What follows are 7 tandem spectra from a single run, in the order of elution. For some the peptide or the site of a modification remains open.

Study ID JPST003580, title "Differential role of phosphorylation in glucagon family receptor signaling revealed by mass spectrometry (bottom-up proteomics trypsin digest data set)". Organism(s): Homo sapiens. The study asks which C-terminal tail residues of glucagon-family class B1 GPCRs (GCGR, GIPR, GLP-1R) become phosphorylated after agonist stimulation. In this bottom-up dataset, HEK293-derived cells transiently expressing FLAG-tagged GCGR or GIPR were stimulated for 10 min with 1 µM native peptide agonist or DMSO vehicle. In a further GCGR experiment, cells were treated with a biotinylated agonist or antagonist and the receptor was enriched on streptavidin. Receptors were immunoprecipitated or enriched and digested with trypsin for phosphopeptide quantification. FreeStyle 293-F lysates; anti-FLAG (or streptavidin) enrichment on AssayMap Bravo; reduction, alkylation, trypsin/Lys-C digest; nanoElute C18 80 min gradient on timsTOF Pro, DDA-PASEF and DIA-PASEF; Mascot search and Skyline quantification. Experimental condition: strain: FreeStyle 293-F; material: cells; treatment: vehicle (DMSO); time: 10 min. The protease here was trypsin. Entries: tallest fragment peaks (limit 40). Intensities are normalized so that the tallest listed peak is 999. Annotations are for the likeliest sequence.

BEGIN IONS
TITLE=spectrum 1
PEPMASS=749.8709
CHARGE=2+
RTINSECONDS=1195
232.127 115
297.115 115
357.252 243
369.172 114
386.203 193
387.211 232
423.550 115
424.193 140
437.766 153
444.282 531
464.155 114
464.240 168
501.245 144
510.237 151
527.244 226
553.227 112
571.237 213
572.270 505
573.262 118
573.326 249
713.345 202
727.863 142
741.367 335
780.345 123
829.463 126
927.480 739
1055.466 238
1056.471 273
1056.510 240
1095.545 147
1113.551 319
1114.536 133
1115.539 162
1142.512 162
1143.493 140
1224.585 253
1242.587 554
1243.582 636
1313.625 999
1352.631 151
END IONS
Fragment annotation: y3 +PLK 357.252, y4 +S 444.282, y5 +E 573.326, y8 +PQE 927.480, y8++ 464.240, y9 +E 1056.510, y10 +G 1113.551, y11 +E 1242.587, y12 +A 1313.625, b3 +(cam)-KAE 386.203, b5 +GE 572.270, b9 1055.466, b10 +S 1142.512, b12 +PL 1352.631, y10-H2O 1095.545, y11-H2O 1224.585, b3-NH3 369.172, b7-NH3 780.345, precursor-NH3++ 741.367, internal-PQEES 571.237, b9 isotope 1056.471, y11 isotope 1243.582
Best match: (cam)-KAEGEPQEESPLK [fairly confident, 85%]
Monoisotopic mass: 1497.7311 Da; Error: -2.6 ppm

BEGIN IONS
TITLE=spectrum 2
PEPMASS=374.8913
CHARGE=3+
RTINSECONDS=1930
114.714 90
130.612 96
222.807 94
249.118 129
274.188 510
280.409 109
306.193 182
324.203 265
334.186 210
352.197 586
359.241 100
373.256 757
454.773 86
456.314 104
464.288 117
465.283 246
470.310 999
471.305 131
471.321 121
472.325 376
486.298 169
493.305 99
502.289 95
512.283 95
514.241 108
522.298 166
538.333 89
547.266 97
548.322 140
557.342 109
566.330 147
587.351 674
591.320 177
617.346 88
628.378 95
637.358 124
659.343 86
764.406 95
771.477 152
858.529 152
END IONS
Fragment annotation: y2 +VR 274.188, y3 +V 373.256, y4 +P 470.310, y5 +S 557.342, y7 +LT 771.477, y8++ +H 454.773, b3 +TIH 352.197, b4 +L 465.283, b5 +T 566.330, b3-H2O 334.186, b5-H2O 548.322, a3 324.203, a5 538.333
Best match: TIHLTSPVVR [confident, 99%]
Monoisotopic mass: 1121.6557 Da; Error: -3.2 ppm; Termini: one end was not made by the enzyme

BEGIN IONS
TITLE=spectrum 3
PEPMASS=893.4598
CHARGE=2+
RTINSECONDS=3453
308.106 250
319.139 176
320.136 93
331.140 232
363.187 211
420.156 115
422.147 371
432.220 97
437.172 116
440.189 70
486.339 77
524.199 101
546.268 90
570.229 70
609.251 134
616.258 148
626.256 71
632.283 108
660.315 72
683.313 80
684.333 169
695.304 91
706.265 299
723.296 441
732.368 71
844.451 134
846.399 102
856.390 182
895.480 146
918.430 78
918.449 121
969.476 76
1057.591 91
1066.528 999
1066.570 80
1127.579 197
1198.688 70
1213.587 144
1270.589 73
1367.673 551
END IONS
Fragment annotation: y4 486.339, y7 +DQD 844.451, y10 +LLQ 1198.688, b5-H2O 570.229, b6-H2O 683.313
Best match: EAIC(cam)NLLQDQDLVVR [tentative, 60%]

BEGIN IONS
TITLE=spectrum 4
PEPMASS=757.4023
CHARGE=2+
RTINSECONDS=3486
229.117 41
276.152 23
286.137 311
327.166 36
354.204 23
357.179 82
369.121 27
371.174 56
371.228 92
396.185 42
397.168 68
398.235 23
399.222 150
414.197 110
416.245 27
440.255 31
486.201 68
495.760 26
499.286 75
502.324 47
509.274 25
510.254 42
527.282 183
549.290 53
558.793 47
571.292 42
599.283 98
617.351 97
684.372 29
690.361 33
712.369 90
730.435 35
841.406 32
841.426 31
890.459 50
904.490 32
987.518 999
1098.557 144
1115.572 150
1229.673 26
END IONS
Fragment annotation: -
Best match: unidentified

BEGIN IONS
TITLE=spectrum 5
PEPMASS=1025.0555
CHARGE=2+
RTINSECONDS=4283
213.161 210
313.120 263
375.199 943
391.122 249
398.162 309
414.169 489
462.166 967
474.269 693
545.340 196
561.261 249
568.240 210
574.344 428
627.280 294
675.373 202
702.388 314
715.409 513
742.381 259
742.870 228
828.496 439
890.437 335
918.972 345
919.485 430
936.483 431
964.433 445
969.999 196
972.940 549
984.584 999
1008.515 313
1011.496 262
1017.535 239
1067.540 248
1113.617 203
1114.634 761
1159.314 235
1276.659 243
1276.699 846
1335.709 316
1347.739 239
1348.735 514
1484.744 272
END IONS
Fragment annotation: y3 +EAR 375.199, y4 +V 474.269, y6 +QL 715.409, y7 +L 828.496, y9 +GV 984.584, y10 +E 1113.617, y11 +Y 1276.699, y12 +A 1347.739, y17++ 918.972, b2 +LV 213.161, b7 702.388, b9 +AY 936.483
Best match: LVVGGFEAYEGVLQLVEAR [confident, 99%]
Monoisotopic mass: 2048.0942 Da; Error: +1.1 ppm; Termini: one end was not made by the enzyme

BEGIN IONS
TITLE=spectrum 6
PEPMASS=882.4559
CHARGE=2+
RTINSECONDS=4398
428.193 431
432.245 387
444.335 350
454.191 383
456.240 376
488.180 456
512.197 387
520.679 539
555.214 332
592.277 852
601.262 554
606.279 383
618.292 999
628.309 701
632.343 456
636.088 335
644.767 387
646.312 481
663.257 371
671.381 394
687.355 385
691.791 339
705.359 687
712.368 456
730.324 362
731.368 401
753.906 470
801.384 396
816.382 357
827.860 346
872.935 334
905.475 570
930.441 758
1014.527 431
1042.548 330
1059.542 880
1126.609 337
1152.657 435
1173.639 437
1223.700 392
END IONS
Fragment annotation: y4 432.245, y5 +C(cam) 592.277, y6 +L 705.359, y8 +SL 905.475, b5 618.292, b6 +L 731.368, b9 +QSL 1059.542, y6-H2O 687.355, b5-NH3 601.262
Best match: IQFNDLQSLLC(cam)ATLQ [fairly confident, 90%]
Monoisotopic mass: 1762.8924 Da; Error: +2.8 ppm; Termini: one end was not made by the enzyme

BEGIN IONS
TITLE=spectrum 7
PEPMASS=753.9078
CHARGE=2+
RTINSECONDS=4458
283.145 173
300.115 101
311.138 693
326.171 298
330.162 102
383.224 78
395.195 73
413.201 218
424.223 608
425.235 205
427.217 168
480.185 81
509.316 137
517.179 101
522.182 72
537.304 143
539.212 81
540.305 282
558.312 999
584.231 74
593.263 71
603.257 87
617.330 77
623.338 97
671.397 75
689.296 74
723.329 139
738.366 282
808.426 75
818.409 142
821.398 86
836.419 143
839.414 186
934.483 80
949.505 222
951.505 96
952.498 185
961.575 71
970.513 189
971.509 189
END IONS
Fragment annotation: y5 558.312, y6 +L 671.397, y9 +PDS 970.513, b2 +YF 311.138, b3 +I 424.223, b4 +L 537.304, b7 +PDS 836.419, b8 +L 949.505, y3-H2O 330.162, y5-H2O 540.305, y9-H2O 952.498, b7-H2O 818.409, a2 283.145, a4 509.316, a7 808.426, internal-LPD 326.171, internal-LPDS 413.201, internal-PLDT 427.217, internal-PDSLPL 623.338, y9 isotope 971.509
Best match: YFILPDSLPLDTL [fairly confident, 90%]
Monoisotopic mass: 1505.8017 Da; Error: -0.5 ppm; Termini: one end was not made by the enzyme